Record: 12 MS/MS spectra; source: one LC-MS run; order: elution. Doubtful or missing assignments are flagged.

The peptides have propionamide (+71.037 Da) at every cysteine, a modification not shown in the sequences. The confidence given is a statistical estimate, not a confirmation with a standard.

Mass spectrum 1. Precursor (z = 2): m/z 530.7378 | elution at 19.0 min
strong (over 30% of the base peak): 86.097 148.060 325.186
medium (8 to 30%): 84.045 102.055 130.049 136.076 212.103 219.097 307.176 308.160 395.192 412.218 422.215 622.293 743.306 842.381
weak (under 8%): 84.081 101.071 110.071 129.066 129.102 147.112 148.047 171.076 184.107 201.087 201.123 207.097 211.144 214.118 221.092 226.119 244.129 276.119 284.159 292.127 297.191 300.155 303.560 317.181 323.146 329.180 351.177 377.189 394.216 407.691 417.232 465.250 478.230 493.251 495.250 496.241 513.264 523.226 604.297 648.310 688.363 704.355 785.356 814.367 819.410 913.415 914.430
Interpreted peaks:
m/z 148.06: y1
m/z 219.10: y2
m/z 276.12: y3
m/z 214.12: b3
m/z 351.18: b4
m/z 422.22: b5
m/z 493.25: b6
m/z 622.29: b7
m/z 785.36: b8
m/z 842.38: b9
m/z 913.42: b10
m/z 130.05: y1-H2O
m/z 201.09: y2-H2O
m/z 129.10: a2
m/z 292.13: int(YGA)
m/z 323.15: int(GGHA)
m/z 84.05: imm E-H2O
m/z 102.06: imm E
m/z 110.07: imm H
m/z 136.08: imm Y
Peptide matches: {"VGGHAAEYGAE": "confident"}
Error: -1.0 ppm | Intensity explained: 45% | Observed mass: 1059.461 Da

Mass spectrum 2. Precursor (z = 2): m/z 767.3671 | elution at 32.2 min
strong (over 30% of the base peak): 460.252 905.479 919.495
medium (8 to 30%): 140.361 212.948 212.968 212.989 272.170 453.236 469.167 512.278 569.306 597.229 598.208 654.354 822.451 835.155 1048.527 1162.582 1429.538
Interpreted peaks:
m/z 272.17: y2
m/z 512.28: y4
m/z 654.35: y6
m/z 822.45: y8
m/z 919.50: y9
m/z 460.25: y9++
m/z 1048.53: y10
m/z 1162.58: y11
m/z 469.17: b6-NH3
m/z 597.23: b7-H2O
m/z 598.21: b7-NH3
Peptide matches: {"GAGGENEPPAAAPE(me)PR": "possible"}
Observed mass: 1532.720 Da

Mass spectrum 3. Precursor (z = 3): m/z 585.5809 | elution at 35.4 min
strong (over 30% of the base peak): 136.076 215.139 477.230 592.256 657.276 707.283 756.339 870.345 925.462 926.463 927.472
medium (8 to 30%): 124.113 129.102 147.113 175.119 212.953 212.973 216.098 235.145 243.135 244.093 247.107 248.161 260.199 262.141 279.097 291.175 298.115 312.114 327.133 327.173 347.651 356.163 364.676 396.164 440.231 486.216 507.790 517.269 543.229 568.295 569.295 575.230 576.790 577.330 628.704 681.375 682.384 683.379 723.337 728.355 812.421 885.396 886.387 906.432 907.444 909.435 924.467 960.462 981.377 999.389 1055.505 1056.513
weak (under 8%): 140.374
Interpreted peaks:
m/z 147.11: y1
m/z 262.14: y2
m/z 477.23: y4
m/z 592.26: y5
m/z 707.28: y6
m/z 870.35: y7
m/z 999.39: y8
m/z 396.16: b4
m/z 543.23: b5
m/z 657.28: b6
m/z 756.34: b7
m/z 129.10: y1-H2O
m/z 575.23: y5-NH3
m/z 981.38: y8-H2O
m/z 216.10: int(SQ)
m/z 244.09: int(QD)
m/z 279.10: int(YD)
m/z 136.08: imm Y
Peptide matches: {"NGHSFNVEYDDSQDK": "confident"}
Error: +1.7 ppm | Intensity explained: 44% | Source protein: Carbonic anhydrase 2 (CA2, P00921) | Location: 62-76 | Observed mass: 1753.721 Da

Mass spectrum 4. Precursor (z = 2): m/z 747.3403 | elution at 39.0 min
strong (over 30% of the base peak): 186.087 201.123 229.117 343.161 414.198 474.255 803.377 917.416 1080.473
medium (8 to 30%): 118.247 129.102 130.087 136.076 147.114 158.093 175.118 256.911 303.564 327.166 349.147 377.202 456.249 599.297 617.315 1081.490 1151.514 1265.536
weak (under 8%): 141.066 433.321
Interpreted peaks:
m/z 147.11: y1
m/z 377.20: y3
m/z 474.26: y4
m/z 617.32: y5
m/z 803.38: y7
m/z 917.42: y8
m/z 1080.47: y9
m/z 1151.51: y10
m/z 229.12: b2
m/z 343.16: b3
m/z 414.20: b4
m/z 129.10: y1-H2O
m/z 130.09: y1-NH3
m/z 456.25: y4-H2O
m/z 599.30: y5-H2O
m/z 201.12: a2
m/z 158.09: int(NA-CO)
m/z 186.09: int(NA)
m/z 349.15: int(NAY)
m/z 136.08: imm Y
Peptide matches: {"DINAYNGEE(me)PTEK": "probable"}
Error: -1.4 ppm | Intensity explained: 87% | Source protein: Peroxiredoxin-6 (PRDX6, O77834) | Location: 85-97 | Observed mass: 1492.666 Da

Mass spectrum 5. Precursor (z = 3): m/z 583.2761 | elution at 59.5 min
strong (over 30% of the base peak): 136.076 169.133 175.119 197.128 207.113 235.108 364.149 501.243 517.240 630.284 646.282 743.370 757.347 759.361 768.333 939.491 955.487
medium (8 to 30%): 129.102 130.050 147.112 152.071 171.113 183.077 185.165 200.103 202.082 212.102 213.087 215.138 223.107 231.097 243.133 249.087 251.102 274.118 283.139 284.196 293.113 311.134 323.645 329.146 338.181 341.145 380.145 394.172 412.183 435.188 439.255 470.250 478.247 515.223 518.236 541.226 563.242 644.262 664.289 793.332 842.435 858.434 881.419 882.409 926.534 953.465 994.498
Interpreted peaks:
m/z 175.12: y1
m/z 338.18: y2
m/z 501.24: y3
m/z 630.28: y4
m/z 743.37: y5
m/z 842.44: y6
m/z 955.49: y7
m/z 478.25: y7++
m/z 757.35: y12++
m/z 235.11: b2
m/z 364.15: b3
m/z 435.19: b4
m/z 563.24: b5
m/z 664.29: b6
m/z 793.33: b7
m/z 646.28: b6-H2O
m/z 207.11: a2
m/z 200.10: int(AQ)
m/z 213.09: int(TE-H2O)
m/z 215.14: int(LE-CO)
m/z 231.10: int(TE)
m/z 243.13: int(LE)
m/z 293.11: int(YE)
m/z 311.13: int(EAQ-H2O)
m/z 329.15: int(EAQ)
m/z 136.08: imm Y
Peptide matches: {"AYEAQTEP(ox)VLEYYR": "likely"}
Observed mass: 1746.806 Da

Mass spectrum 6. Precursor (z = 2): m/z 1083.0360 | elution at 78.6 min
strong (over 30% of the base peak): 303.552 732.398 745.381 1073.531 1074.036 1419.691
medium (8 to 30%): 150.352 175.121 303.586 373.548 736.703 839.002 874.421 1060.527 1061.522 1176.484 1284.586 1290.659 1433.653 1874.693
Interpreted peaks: no ion series assigned
Peptide matches: unassigned
Observed mass: 2164.057 Da

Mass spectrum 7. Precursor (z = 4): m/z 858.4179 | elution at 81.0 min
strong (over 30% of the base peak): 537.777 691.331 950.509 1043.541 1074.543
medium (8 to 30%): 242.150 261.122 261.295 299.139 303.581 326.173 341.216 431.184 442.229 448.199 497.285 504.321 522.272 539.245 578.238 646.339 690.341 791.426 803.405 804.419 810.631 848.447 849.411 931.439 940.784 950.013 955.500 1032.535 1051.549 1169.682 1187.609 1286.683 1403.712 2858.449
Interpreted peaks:
m/z 504.32: y4
m/z 791.43: y7
m/z 848.45: y8
m/z 1074.54: y10
m/z 537.78: y10++
m/z 1187.61: y11
m/z 1286.68: y12
m/z 431.18: b4
m/z 578.24: b5
m/z 691.33: b6
m/z 341.22: int(IQV)
Peptide matches: {"TAEEFLQQM(ox)NYSTNTQIQVLPEGGETPIFK via the M+1 peak": "likely", "TAEEFLQQM(ox)N(deam)YSTNTQIQVLPEGGETPIFK": "unlikely", "TAEEFLQQM(ox)NYSTN(deam)TQIQVLPEGGETPIFK": "unlikely"}
Deamidation and a 13C precursor both add about 1 Da.
Source protein: Scinderin (SCIN, Q28046) | Location: 312-341 | Observed mass: 3429.642 Da (M+1 peak)

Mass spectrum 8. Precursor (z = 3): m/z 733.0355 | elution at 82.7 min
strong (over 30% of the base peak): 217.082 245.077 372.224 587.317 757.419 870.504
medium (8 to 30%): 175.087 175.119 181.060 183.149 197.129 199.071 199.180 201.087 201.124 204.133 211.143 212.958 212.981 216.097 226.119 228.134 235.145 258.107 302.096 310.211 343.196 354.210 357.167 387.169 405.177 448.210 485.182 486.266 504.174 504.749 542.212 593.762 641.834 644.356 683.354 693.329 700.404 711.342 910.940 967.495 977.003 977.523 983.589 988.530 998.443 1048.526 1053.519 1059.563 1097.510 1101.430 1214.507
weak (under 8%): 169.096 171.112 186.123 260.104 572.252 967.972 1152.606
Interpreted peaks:
m/z 204.13: y2
m/z 372.22: y4
m/z 486.27: y5
m/z 587.32: y6
m/z 700.40: y7
m/z 757.42: y8
m/z 870.50: y9
m/z 983.59: y10
m/z 977.00: y18++
m/z 245.08: b2
m/z 302.10: b3
m/z 504.17: b4
m/z 1101.43: b9
m/z 1214.51: b10
m/z 186.12: y2-H2O
m/z 542.21: b9-H2O++
m/z 217.08: a2
m/z 169.10: int(PA)
m/z 171.11: int(LG)
m/z 201.09: int(AE)
m/z 216.10: int(TN)
m/z 226.12: int(PAG)
m/z 260.10: int(GW(ox))
m/z 485.18: int(AEHM(ox))
Peptide matches: {"DEGW(ox)LAEHM(ox)LILGITNPAGK": "likely", "DEGW(ox)LAEH(ox)MLILGITNPAGK": "unlikely"}
The peaks do not settle the modification site.
Observed mass: 2196.085 Da

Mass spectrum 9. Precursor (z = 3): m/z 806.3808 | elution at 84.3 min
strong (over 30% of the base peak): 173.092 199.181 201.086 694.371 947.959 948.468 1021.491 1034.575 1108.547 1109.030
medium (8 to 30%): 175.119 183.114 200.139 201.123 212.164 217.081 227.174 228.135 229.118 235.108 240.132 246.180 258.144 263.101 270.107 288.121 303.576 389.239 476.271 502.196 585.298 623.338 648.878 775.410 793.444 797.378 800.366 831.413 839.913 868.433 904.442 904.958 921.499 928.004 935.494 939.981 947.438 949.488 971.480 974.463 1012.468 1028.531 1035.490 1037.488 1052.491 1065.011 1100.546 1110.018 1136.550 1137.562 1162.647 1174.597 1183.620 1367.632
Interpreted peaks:
m/z 389.24: y3
m/z 476.27: y4
m/z 623.34: y5
m/z 694.37: y6
m/z 793.44: y7
m/z 921.50: y8
m/z 1034.58: y9
m/z 775.41: y13++
m/z 904.44: y15++
m/z 947.96: y16++
m/z 1021.49: y17++
m/z 1065.01: y18++
m/z 1108.55: y19++
m/z 201.09: b2
m/z 288.12: b3
m/z 258.14: y2-H2O
m/z 831.41: y14-NH3++
m/z 270.11: b3-H2O
m/z 173.09: a2
m/z 800.37: prec-NH3+++
m/z 183.11: int(SL-H2O)
m/z 200.14: int(QV-CO)
m/z 201.12: int(SL)
m/z 217.08: int(ES)
m/z 228.14: int(QV)
m/z 235.11: int(SF)
m/z 948.47: y16++ 13C
Peptide matches: {"AESSFSEEEEEKLQVAFSLEK via the M+1 peak": "confident"}
Intensity explained: 53% | Source protein: COMM domain containing 10 (COMMD10, A4FUB5) | Location: 45-65 | Observed mass: 2416.121 Da (M+1 peak)

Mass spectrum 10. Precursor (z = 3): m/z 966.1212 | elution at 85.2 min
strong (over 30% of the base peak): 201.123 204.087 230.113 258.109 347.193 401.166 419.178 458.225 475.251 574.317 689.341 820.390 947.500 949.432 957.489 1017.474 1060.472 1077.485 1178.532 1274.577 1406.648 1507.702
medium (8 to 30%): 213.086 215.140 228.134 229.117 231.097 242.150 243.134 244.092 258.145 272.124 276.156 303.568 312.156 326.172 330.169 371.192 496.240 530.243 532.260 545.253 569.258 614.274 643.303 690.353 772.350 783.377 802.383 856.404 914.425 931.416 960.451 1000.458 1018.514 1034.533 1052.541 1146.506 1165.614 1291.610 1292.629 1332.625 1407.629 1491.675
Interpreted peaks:
m/z 276.16: y2
m/z 347.19: y3
m/z 475.25: y4
m/z 574.32: y5
m/z 689.34: y6
m/z 820.39: y7
m/z 949.43: y8
m/z 1077.49: y9
m/z 1178.53: y10
m/z 1291.61: y11
m/z 1406.65: y12
m/z 1507.70: y13
m/z 419.18: b4
m/z 532.26: b5
m/z 1017.47: b9
m/z 1274.58: b11
m/z 258.15: y2-H2O
m/z 330.17: y3-NH3
m/z 458.23: y4-NH3
m/z 802.38: y7-H2O
m/z 931.42: y8-H2O
m/z 1060.47: y9-NH3
m/z 530.24: y9-H2O++
m/z 272.12: b3-H2O
m/z 401.17: b4-H2O
m/z 643.30: b6-H2O
m/z 1000.46: b9-NH3
m/z 201.12: int(DL-CO)
m/z 213.09: int(TE-H2O)
m/z 215.14: int(LT)
m/z 228.13: int(NL)
m/z 229.12: int(DL)
m/z 230.11: int(TQ)
m/z 231.10: int(TE)
m/z 242.15: int(LQ)
m/z 243.13: int(EL)
m/z 244.09: int(EN)
m/z 258.11: int(QE)
m/z 371.19: int(LQE)
Peptide matches: {"STTELEENLQELTDLTQEMDVQAEK via the M+2 peak": "confident"}
Intensity explained: 70% | Source protein: Utrophin (UTRN, A0AAA9TJR2) | Location: 2116-2140 | Observed mass: 2895.342 Da (M+2 peak)

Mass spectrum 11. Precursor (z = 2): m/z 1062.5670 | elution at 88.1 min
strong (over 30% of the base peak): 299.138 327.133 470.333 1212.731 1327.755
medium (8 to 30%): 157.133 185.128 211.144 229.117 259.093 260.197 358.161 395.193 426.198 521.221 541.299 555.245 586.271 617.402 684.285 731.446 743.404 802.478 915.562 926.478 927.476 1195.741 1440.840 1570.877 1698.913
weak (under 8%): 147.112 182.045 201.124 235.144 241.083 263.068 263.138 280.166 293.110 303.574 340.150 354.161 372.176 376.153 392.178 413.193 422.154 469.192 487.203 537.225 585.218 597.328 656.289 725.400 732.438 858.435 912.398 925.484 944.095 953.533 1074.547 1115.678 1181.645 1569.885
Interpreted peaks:
m/z 147.11: y1
m/z 260.20: y2
m/z 470.33: y4
m/z 617.40: y5
m/z 731.45: y6
m/z 802.48: y7
m/z 915.56: y8
m/z 1115.68: y10
m/z 1212.73: y11
m/z 1327.76: y12
m/z 1440.84: y13
m/z 1569.89: y14
m/z 1698.91: y15
m/z 327.13: b2
m/z 426.20: b3
m/z 555.25: b4
m/z 684.29: b5
m/z 912.40: b7
m/z 299.14: a2
m/z 656.29: a5
m/z 157.13: int(LA-CO)
m/z 185.13: int(LA)
m/z 201.12: int(SL)
m/z 211.14: int(PL)
m/z 229.12: int(VE)
m/z 235.14: int(YV-CO)
m/z 241.08: int(EE-H2O)
m/z 259.09: int(EE)
m/z 263.14: int(YV)
m/z 340.15: int(VEE-H2O)
m/z 358.16: int(VEE)
m/z 372.18: int(EEL)
m/z 392.18: int(YVE)
m/z 487.20: int(EELD)
m/z 521.22: int(YVEE)
m/z 1570.88: y14 13C
Peptide matches: {"YYVEELDPSLLANFPLLK": "confident"}
Error: +0.2 ppm | Intensity explained: 77% | Observed mass: 2123.119 Da

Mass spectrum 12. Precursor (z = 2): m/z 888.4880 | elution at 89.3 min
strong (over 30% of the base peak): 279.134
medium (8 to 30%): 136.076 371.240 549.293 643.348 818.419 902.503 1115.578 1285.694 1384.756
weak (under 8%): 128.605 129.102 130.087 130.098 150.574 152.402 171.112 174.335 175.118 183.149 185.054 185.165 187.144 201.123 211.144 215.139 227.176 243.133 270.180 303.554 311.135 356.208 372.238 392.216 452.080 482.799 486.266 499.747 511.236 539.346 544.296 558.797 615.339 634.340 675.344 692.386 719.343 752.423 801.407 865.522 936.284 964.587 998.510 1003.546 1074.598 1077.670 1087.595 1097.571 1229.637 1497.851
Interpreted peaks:
m/z 279.13: y2
m/z 392.22: y3
m/z 215.14: b2
m/z 719.34: b6
m/z 818.42: b7
m/z 1115.58: b10
m/z 1285.69: b12
m/z 643.35: b12++
m/z 1384.76: b13
m/z 1497.85: b14
m/z 998.51: b9-H2O
m/z 1097.57: b10-H2O
m/z 549.29: b10-H2O++
m/z 634.34: b12-H2O++
m/z 187.14: a2
m/z 1087.60: a10
m/z 171.11: int(LG)
m/z 183.15: int(IP-CO)
m/z 201.12: int(TV)
m/z 211.14: int(IP)
m/z 270.18: int(VLG)
m/z 136.08: imm Y
Peptide matches: {"TLYHGFVPTVLGVIPY": "probable"}
Error: -2.4 ppm | Intensity explained: 60% | Source protein: Mitochondrial coenzyme A transporter SLC25A42 (SLC25A42, E1B8B9) | Location: 185-200 | Observed mass: 1774.961 Da

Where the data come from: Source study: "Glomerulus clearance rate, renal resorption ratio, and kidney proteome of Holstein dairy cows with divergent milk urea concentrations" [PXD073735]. The sample was taken from Bos taurus. The sample: strain: German Holstein; material: kidney cortex and medulla; medium: total mixed ration, 15% crude protein. Protease: trypsin. Which instrument? Q Exactive HF.